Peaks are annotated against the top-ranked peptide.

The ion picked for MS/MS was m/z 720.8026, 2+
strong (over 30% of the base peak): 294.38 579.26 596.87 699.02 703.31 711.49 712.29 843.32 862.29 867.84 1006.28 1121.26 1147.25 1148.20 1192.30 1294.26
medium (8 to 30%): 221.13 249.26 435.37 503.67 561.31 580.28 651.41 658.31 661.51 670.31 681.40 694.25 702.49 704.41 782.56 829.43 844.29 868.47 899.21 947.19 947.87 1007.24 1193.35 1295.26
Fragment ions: 596.87 = y9++, 1147.25 = b9+, 1006.28 = y7+, 579.26 = y4+, 711.49 = precursor-H2O++, 1192.30 = y9+, 843.32 = y6+, 862.29 = b7+, 1148.20 = b9+ 13C, 1294.26 = b10+, 1121.26 = y8+, 670.31 = y10++, 1295.26 = b10+ 13C, 580.28 = y4+ 13C, 561.31 = y8++ or y4-H2O+, 221.13 = a2+, 1007.24 = y7+ 13C, 1193.35 = y9+ 13C, 503.67 = y7++, 694.25 = y5+, 844.29 = y6+ 13C, 249.26 = b2+
Call: TFADYC[Methylthio]DREFK
Match confidence: 99%
Could also be: -
Modified residues: methylthio (MMTS) blocking on C6 | Formula: C63H89N15O20S2 | Monoisotopic mass: 1439.5850 Da | Mass error: +3.9 ppm | Protein: NADH dehydrogenase [ubiquinone] 1 beta subcomplex subunit 6 (BEMITA_LOCUS10180, A0A9P0AFB3) | Residues the ladder does not order: R8-E9

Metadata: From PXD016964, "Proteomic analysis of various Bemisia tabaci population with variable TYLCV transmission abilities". The biological material was derived from Bemisia tabaci. Experimental condition: material: whole adult insects; medium: cotton seedlings. Protein digestion was performed with trypsin. Recorded on LTQ Orbitrap Velos. Fragment tolerance: 0.5 m/z.